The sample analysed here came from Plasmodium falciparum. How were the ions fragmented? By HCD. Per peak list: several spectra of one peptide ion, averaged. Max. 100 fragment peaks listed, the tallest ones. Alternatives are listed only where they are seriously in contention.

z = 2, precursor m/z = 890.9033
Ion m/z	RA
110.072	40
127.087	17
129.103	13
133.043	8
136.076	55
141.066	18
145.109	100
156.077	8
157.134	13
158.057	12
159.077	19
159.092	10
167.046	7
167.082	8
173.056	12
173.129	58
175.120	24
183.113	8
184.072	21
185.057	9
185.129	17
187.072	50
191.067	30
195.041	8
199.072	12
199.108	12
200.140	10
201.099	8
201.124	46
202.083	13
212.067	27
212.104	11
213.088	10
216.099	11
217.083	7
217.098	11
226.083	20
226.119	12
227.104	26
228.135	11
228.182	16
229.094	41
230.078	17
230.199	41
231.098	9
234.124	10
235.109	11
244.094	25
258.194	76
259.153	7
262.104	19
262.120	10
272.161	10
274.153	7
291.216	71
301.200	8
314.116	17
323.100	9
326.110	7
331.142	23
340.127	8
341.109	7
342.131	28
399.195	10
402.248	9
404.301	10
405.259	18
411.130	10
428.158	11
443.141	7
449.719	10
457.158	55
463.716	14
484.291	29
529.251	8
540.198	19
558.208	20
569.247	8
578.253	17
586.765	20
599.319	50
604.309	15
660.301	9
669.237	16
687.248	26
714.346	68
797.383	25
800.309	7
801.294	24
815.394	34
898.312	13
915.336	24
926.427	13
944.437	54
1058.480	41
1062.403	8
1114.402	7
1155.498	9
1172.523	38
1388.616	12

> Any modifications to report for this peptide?
Yes: an iTRAQ 4-plex tag on the N-terminus.

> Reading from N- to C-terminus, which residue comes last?
The residue is glycine (G).

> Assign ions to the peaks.
y2 191.067, y3 262.104, b1 258.194, b3 484.291, b4 599.319, b5 714.346, b6 815.394, b7 944.437, b8 1058.480, b9 1172.523, y2-18 173.056, y3-18 244.094, b6-18 797.383, b7-18 926.427, b9-17 1155.498, b11-18 1388.616, a1 230.199, int SIA 272.161, int PED 342.131, int PEDD 457.158, int PEDDT 558.208, int PEDDTE 687.248, tag ion 145.109

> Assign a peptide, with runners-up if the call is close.
[iTRAQ4plex]-IPEDDTENNFSIADG
Match probability: 99%

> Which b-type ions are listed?
b1, b3, b4, b5, b6, b7, b8 and b9.

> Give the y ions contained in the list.
y2 and y3.

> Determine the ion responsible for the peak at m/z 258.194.
The ion b1 gives the peak at m/z 258.194; it corresponds to the first residue (I), charge 1+.